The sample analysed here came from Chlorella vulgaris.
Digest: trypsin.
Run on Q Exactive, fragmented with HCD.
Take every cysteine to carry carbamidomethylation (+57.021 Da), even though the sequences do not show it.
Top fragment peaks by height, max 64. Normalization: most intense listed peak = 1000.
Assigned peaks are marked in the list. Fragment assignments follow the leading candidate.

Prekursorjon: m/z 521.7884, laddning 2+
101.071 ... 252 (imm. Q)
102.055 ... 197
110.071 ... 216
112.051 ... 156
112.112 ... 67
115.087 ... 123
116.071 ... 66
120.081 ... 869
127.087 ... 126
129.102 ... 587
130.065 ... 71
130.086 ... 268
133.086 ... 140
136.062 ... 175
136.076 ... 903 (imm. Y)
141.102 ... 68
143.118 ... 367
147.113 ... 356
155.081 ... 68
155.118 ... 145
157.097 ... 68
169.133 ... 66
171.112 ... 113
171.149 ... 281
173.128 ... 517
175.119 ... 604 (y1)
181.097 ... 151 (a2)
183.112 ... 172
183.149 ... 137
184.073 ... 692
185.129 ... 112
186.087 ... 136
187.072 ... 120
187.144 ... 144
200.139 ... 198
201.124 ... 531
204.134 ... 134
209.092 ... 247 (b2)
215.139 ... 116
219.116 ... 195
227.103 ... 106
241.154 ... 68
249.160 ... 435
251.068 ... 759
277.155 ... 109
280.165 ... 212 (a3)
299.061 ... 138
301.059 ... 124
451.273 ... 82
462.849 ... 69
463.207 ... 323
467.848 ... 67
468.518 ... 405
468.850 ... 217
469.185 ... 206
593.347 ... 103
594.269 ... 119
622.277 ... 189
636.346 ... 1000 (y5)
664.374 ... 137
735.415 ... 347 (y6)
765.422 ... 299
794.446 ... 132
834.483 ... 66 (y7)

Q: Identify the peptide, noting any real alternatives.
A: [-17.0265]-QPVVGQYLR [0.99]